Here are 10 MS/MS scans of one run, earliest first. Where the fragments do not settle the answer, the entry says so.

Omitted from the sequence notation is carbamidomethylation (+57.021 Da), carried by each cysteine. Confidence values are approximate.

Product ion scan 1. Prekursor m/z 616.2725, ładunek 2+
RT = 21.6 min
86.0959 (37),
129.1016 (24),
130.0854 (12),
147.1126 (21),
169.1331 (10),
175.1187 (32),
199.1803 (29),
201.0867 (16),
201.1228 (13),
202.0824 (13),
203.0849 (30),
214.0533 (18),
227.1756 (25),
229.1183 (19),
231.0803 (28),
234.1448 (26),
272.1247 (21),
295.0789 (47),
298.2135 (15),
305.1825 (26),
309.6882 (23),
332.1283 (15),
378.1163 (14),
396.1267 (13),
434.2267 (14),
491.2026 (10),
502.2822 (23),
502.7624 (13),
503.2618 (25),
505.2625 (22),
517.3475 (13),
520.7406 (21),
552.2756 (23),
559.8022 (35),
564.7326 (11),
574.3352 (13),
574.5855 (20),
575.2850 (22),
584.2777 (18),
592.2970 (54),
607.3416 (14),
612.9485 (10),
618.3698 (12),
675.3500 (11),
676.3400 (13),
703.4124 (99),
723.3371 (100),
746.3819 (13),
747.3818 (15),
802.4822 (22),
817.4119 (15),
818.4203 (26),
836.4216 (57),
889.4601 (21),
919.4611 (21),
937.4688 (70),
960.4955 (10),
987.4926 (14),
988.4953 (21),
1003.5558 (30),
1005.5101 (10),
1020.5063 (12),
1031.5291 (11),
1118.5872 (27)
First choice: M[Oxidation]M[Oxidation]TIMSAEASK (confidence 99%)
Calculated mass: 1230.5294 Da | Explained intensity: 44%
Annotated peaks: L/I immonium = 86.0959, y1-H2O = 129.1016, y1-NH3 = 130.0854, y1 = 147.1126, b2-CH4SO = 231.0803, y2 = 234.1448, AEA internal = 272.1247, b2 = 295.0789, y3 = 305.1825, b3-CH4SO = 332.1283, b3-H2O = 378.1163, b3 = 396.1267, y4 = 434.2267, b4-H2O = 491.2026, y5 = 505.2625, prec-CH4SO++ = 584.2777, y6 = 592.2970, y7 = 723.3371, y8 = 836.4216, y9-H2O = 919.4611, y9 = 937.4688, y10-CH4SO = 1020.5063
Probable second peptide in the scan: IDSNVGETLRK [z=2] - b2 = 229.1183, y4 = 517.3475, y6 = 703.4124, y7 = 802.4822, y9 = 1003.5558, y10 = 1118.5872

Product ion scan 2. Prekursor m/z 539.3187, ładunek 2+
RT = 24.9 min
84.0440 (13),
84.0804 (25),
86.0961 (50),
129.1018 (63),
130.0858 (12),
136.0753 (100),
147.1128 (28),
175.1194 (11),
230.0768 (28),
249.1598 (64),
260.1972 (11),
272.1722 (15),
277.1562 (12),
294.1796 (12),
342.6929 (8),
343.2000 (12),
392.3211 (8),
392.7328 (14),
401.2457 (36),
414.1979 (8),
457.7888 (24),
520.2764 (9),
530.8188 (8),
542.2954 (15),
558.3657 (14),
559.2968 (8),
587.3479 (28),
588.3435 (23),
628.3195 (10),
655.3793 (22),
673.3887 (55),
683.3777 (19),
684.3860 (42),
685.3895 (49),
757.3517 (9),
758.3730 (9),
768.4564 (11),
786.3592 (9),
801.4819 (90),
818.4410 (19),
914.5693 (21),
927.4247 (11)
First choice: YLKDQGLIK (confidence 99%)
Calculated mass: 1076.6230 Da | Explained intensity: 67%
Annotated peaks: Q-NH3 immonium = 84.0440, K-NH3 immonium = 84.0804, L/I immonium = 86.0961, y1-H2O = 129.1018, y1-NH3 = 130.0858, Y immonium = 136.0753, y1 = 147.1128, a2 = 249.1598, y2 = 260.1972, b2 = 277.1562, y7-NH3++ = 392.7328, y7++ = 401.2457, DQGL internal = 414.1979, y8++ = 457.7888, b4 = 520.2764, y5 = 558.3657, y6-H2O = 655.3793, y6 = 673.3887, y7 = 801.4819, b7 = 818.4410, y8 = 914.5693

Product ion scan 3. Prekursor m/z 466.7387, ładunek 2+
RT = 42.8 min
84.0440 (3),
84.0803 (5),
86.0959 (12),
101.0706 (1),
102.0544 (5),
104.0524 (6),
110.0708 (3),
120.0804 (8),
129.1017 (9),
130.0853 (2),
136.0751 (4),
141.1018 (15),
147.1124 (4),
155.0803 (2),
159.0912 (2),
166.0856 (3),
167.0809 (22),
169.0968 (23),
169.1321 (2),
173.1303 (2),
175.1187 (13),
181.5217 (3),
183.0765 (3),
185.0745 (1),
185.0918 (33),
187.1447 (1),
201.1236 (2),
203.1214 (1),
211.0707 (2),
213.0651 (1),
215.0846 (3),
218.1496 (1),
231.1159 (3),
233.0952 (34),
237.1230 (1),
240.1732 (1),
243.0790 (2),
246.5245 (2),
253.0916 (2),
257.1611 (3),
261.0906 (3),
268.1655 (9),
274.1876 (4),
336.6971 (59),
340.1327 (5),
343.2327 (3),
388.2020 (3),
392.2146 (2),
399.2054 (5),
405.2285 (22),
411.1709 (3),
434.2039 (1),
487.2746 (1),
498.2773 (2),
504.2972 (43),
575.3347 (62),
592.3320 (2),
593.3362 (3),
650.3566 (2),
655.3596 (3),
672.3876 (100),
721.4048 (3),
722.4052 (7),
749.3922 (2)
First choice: EMPAVMVR (confidence 99%)
Calculated mass: 931.4619 Da | Explained intensity: 73%
Annotated peaks: E-H2O immonium = 84.0440, a1 = 102.0544, M immonium = 104.0524, PA-CO internal = 141.1018, PA internal = 169.0968, y1 = 175.1187, VM-CO internal = 203.1214, VM internal = 231.1159, a2 = 233.0952, b2-H2O = 243.0790, y2-NH3 = 257.1611, b2 = 261.0906, PAV internal = 268.1655, y2 = 274.1876, y6++ = 336.6971, b3-H2O = 340.1327, y3-NH3 = 388.2020, MPAV internal = 399.2054, y3 = 405.2285, b4-H2O = 411.1709, y4-NH3 = 487.2746, PAVMV internal = 498.2773, y4 = 504.2972, y5 = 575.3347, y6-NH3 = 655.3596, y6 = 672.3876

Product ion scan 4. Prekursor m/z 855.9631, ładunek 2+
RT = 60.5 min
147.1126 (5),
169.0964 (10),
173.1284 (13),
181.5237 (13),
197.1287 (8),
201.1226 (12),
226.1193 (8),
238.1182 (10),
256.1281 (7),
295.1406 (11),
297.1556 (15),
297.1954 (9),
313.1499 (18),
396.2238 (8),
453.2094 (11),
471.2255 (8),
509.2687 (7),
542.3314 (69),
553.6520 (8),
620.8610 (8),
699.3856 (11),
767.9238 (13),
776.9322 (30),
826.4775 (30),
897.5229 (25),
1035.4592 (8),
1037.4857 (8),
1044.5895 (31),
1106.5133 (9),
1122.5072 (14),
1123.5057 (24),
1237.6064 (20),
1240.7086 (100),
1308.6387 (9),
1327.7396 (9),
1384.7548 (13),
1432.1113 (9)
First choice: ASPAGSPVFAGQVPAQVK (confidence 99%)
Calculated mass: 1709.9101 Da | Explained intensity: 70%
Annotated peaks: y1 = 147.1126, PA internal = 169.0964, PV internal = 197.1287, PAG internal = 226.1193, b3-H2O = 238.1182, b3 = 256.1281, PAQ internal = 297.1556, SPAG internal = 313.1499, QVPA internal = 396.2238, b6-H2O = 453.2094, b6 = 471.2255, y5 = 542.3314, y12++ = 620.8610, y16-H2O++ = 767.9238, y16++ = 776.9322, y8 = 826.4775, y9 = 897.5229, y10 = 1044.5895, y12 = 1240.7086, y13 = 1327.7396, y14 = 1384.7548

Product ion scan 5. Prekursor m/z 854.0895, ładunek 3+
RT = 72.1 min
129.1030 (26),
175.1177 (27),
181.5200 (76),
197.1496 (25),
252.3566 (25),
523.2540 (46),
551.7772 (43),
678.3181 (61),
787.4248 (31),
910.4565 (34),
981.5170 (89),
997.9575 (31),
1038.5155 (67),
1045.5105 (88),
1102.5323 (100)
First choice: LAQQFGAASGSAGAAGLGPGGGVLEM[Oxidation]NR (confidence 60%) / something unlisted (confidence 40%)
Annotated peaks: y1 = 175.1177, y10++ = 523.2540, y11++ = 551.7772, y5 = 678.3181, b8 = 787.4248, y10-CH4SO = 981.5170, y10 = 1045.5105, y11 = 1102.5323

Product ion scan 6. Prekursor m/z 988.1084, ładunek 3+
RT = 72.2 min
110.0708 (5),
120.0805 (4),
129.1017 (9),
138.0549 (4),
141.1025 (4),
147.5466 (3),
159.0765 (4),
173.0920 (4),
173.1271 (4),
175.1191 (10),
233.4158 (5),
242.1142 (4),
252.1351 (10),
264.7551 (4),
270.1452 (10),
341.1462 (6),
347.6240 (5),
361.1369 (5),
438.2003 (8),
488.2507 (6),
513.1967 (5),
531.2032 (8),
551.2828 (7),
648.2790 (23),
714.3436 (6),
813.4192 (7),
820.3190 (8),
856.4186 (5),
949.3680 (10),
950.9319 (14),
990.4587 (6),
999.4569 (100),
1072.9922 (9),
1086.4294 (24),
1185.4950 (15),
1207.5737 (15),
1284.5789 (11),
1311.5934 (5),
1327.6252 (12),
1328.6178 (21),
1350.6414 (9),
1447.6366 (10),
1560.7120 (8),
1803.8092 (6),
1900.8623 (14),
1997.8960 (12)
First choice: ASSDSTPATFPPGGELYVVHEGDCPSER (confidence 99%)
Calculated mass: 2961.3087 Da | Explained intensity: 76%
Annotated peaks: H immonium = 110.0708, F immonium = 120.0805, b2 = 159.0765, AT internal = 173.0920, y1 = 175.1191, PPG internal = 252.1351, TPA internal = 270.1452, PGGE internal = 341.1462, b4 = 361.1369, PPGGE internal = 438.2003, y4 = 488.2507, b6-H2O = 531.2032, PPGGEL internal = 551.2828, y5 = 648.2790, y7 = 820.3190, y8 = 949.3680, y17++ = 950.9319, y18-H2O++ = 990.4587, y18++ = 999.4569, y19++ = 1072.9922, y9 = 1086.4294, y10 = 1185.4950, y22++ = 1207.5737, y11 = 1284.5789, y12 = 1447.6366, y13 = 1560.7120, y16 = 1803.8092, y17 = 1900.8623, y18 = 1997.8960

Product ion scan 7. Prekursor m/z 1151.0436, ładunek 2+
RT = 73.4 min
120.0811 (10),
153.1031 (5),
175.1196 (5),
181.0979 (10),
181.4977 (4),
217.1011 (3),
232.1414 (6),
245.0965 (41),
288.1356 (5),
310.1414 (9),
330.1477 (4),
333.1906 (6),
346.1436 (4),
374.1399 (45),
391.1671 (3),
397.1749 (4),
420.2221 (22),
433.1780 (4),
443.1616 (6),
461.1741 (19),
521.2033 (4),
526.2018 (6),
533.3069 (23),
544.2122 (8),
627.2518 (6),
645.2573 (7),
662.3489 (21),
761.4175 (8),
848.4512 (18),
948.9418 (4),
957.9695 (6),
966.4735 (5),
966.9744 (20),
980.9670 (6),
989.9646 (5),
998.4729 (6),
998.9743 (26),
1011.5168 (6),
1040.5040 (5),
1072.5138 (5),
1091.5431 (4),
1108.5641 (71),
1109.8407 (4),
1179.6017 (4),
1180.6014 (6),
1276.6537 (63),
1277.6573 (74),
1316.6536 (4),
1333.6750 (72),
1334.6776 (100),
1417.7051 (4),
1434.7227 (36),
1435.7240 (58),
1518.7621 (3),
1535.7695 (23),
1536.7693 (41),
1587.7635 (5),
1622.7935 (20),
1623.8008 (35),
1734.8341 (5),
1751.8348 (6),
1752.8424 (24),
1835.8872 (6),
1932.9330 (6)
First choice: ASFPM[Oxidation]ESTTGPAPYSVELSTGR (confidence 99%)
Calculated mass: 2300.0631 Da | Explained intensity: 81%
Annotated peaks: F immonium = 120.0811, y1 = 175.1196, PM[Oxidation]-CO internal = 217.1011, y2 = 232.1414, PM[Oxidation] internal = 245.0965, b3-H2O = 288.1356, y3 = 333.1906, PM[Oxidation]E internal = 374.1399, y4 = 420.2221, PM[Oxidation]ES internal = 461.1741, y5 = 533.3069, y6 = 662.3489, y7 = 761.4175, y8 = 848.4512, y19-CH4SO++ = 966.4735, y19-NH3++ = 989.9646, y19++ = 998.4729, y9 = 1011.5168, y10-NH3 = 1091.5431, y10 = 1108.5641, y11 = 1179.6017, y12 = 1276.6537, y12 isotope = 1277.6573, y13-NH3 = 1316.6536, y13 = 1333.6750, y13 isotope = 1334.6776, y14-NH3 = 1417.7051, y14 = 1434.7227, y14 isotope = 1435.7240, y15-NH3 = 1518.7621, y15 = 1535.7695, y15 isotope = 1536.7693, y16 = 1622.7935, y16 isotope = 1623.8008, y17-NH3 = 1734.8341, y17 = 1751.8348

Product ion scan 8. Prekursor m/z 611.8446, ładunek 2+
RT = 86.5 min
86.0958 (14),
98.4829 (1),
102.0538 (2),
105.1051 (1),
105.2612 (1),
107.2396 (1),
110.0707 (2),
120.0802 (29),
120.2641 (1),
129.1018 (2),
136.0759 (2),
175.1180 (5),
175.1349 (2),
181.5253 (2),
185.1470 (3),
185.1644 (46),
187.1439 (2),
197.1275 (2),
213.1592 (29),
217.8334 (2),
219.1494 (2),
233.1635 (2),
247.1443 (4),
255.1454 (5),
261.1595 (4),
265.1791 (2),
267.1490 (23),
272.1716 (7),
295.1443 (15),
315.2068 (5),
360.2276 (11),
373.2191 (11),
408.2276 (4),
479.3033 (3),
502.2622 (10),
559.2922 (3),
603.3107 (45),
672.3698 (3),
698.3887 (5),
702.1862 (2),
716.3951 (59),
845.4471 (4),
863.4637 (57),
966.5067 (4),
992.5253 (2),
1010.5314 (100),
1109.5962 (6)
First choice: LVFFLTETPR (confidence 99%)
Calculated mass: 1221.6758 Da | Explained intensity: 92%
Annotated peaks: L/I immonium = 86.0958, E immonium = 102.0538, F immonium = 120.0802, y1 = 175.1180, a2 = 185.1644, b2 = 213.1592, VF-CO internal = 219.1494, FL-CO internal = 233.1635, VF internal = 247.1443, y2-NH3 = 255.1454, FL internal = 261.1595, FF-CO internal = 267.1490, y2 = 272.1716, FF internal = 295.1443, b3 = 360.2276, y3 = 373.2191, FFL internal = 408.2276, y4 = 502.2622, y5 = 603.3107, y6-H2O = 698.3887, y6 = 716.3951, y7-H2O = 845.4471, y7 = 863.4637, y8-H2O = 992.5253, y8 = 1010.5314, y9 = 1109.5962

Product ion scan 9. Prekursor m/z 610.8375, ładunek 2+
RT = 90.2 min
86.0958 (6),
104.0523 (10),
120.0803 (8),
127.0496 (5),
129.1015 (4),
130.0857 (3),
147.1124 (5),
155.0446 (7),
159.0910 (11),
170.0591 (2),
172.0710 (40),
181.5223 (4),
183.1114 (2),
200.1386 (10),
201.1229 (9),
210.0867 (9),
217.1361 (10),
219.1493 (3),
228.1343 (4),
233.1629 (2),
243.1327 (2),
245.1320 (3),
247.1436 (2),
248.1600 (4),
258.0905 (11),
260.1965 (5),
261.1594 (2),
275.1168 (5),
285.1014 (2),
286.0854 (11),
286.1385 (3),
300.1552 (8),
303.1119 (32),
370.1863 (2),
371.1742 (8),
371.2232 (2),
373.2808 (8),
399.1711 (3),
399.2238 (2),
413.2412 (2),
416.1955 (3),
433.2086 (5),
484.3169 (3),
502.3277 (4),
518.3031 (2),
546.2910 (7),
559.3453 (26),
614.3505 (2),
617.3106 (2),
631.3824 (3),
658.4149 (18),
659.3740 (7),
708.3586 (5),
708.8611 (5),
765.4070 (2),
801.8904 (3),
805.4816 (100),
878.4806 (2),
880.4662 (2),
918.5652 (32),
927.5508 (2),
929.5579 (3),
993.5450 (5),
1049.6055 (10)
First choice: GNMIFVGELLK (confidence 99%)
Calculated mass: 1219.6635 Da | Explained intensity: 74%
Annotated peaks: L/I immonium = 86.0958, M immonium = 104.0523, F immonium = 120.0803, y1-H2O = 129.1015, y1-NH3 = 130.0857, y1 = 147.1124, b2-NH3 = 155.0446, b2 = 172.0710, MI-CO internal = 217.1361, FV-CO internal = 219.1493, IF-CO internal = 233.1629, EL internal = 243.1327, MI internal = 245.1320, FV internal = 247.1436, y2 = 260.1965, IF internal = 261.1594, a3 = 275.1168, b3-H2O = 285.1014, b3-NH3 = 286.0854, VGE internal = 286.1385, GEL internal = 300.1552, b3 = 303.1119, y3 = 373.2808, b4-NH3 = 399.1711, VGEL internal = 399.2238, GELL internal = 413.2412, b4 = 416.1955, FVGE internal = 433.2086, y4-H2O = 484.3169, y4 = 502.3277, y5 = 559.3453, y6 = 658.4149, y7 = 805.4816, y8 = 918.5652, y9 = 1049.6055

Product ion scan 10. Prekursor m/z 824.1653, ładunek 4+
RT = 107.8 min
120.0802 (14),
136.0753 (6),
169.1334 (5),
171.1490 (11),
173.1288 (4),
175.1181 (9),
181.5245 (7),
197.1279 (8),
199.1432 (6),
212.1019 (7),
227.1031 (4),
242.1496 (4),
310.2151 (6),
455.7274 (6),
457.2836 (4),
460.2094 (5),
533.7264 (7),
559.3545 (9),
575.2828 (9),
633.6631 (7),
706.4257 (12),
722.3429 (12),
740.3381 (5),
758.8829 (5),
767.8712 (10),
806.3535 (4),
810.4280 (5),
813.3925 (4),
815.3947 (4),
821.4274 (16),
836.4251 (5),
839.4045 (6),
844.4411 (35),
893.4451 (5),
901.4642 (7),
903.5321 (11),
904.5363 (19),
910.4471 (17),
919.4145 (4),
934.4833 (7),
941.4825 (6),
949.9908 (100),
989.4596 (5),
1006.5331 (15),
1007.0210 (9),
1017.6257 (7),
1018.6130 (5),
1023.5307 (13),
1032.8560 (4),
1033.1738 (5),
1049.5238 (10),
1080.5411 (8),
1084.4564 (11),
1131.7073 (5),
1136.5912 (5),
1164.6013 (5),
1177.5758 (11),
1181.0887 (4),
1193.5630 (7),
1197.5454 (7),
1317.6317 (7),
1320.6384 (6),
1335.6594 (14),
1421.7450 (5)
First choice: VVPVLFM[Oxidation]MDSM[Oxidation]IPNPGREELGQDFTVALR (confidence 40%) / VVPVLFMM[Oxidation]DSM[Oxidation]IPNPGREELGQDFTVALR (confidence 40%) / VVPVLFM[Oxidation]M[Oxidation]DSMIPNPGREELGQDFTVALR (confidence 10%)
The site of the modification is ambiguous.
Annotated peaks, assuming the first: F immonium = 120.0802, a2 = 171.1490, y1 = 175.1181, b2 = 199.1432, PVL internal = 310.2151, PVLF internal = 457.2836, y5 = 559.3545, y17+++ = 633.6631, y6 = 706.4257, y15++ = 844.4411, y16++ = 901.4642, y17-NH3++ = 941.4825, y17++ = 949.9908, y9 = 1006.5331, y21++ = 1181.0887

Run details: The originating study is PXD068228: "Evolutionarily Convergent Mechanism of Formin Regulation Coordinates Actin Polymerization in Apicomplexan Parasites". Taxon: Toxoplasma gondii ME49. Sample details: strain: ME49; extract: in-gel tryptic digest. Peptides were generated by digestion with trypsin. Acquired on Orbitrap Eclipse.